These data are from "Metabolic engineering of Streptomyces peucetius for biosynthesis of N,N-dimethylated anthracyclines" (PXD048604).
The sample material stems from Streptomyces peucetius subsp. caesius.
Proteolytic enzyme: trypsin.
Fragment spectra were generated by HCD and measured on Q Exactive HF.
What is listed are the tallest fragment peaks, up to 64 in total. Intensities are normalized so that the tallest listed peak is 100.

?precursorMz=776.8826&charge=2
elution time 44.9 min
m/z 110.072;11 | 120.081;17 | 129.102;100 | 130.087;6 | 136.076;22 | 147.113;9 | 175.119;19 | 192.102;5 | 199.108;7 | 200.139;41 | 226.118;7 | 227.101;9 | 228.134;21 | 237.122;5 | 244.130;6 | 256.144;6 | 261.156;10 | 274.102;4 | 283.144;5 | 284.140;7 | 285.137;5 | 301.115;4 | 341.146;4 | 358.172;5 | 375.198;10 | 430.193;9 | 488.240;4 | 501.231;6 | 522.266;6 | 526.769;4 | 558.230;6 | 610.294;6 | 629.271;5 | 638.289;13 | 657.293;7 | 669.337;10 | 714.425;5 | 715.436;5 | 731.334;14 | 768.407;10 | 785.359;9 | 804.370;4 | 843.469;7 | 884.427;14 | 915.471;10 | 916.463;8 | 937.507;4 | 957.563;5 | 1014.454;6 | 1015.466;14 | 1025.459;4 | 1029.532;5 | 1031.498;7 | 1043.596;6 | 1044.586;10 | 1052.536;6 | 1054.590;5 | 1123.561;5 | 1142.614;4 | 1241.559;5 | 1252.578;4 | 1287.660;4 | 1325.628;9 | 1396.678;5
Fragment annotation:
147.113 y1 +K
261.156 y2 +N
375.198 y3 +N
522.266 y4 +F
669.337 y5 +F
768.407 y6 +V
915.471 y7 +F
1052.536 y8 +H
526.769 y8²⁺
1123.561 y9 +A
1325.628 y11 +SD
1396.678 y12 +A
228.134 b2 +[Carbamidomethyl]-VA
430.193 b4 +SD
501.231 b5 +A
638.289 b6 +H
785.359 b7 +F
884.427 b8 +V
1031.498 b9 +F
130.087 y1-NH3
244.130 y2-NH3
358.172 y3-NH3
129.102 a1
200.139 a2
610.294 a6
274.102 int ASD
285.137 int HF
110.072 imm. H
120.081 imm. F
Best hit: [Carbamidomethyl]-VASDAHFVFFNNK
Est. probability: 90%
Chemical formula: C72H101N19O20
Theoretical neutral mass: 1551.7470 Da
Precursor mass error: +2.3 ppm
Bonds covered: 11 of 12
Measured neutral mass: 1551.751 Da
Order not shown by the fragments: S3-D4